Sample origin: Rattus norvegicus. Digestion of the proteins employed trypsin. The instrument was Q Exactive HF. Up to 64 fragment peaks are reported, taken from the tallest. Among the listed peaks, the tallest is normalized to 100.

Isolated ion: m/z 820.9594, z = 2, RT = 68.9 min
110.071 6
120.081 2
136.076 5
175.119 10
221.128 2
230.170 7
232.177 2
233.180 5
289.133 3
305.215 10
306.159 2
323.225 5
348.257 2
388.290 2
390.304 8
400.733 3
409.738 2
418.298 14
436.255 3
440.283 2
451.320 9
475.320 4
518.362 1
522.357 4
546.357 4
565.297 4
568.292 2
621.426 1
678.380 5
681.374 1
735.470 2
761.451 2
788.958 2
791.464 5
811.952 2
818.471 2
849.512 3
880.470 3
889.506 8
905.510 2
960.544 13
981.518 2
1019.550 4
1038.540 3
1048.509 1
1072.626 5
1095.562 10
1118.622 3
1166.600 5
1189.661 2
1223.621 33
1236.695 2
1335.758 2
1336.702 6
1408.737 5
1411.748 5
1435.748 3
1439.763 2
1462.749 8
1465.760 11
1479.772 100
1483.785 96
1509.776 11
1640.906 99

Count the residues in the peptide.
14 amino acid residues.

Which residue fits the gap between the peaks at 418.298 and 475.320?
That is a gap of 57.022, so it matches glycine (G) (residue mass 57.021).

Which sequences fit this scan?
1. [+304.2071]-IGAGGTGAALYVMR, probability 99%

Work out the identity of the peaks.
175.12 → y1
306.16 → y2
568.29 → y4
681.37 → y5
880.47 → y8
981.52 → y9
1038.54 → y10
1095.56 → y11
1166.60 → y12
1223.62 → y13
418.30 → b1
475.32 → b2
546.36 → b3
761.45 → b6
818.47 → b7
889.51 → b8
960.54 → b9
1236.70 → b11
1335.76 → b12
289.13 → y2-NH3
390.30 → a1
518.36 → a3
811.95 → precursor-H2O++
1640.91 → precursor
136.08 → Y immonium
305.22 → intact tag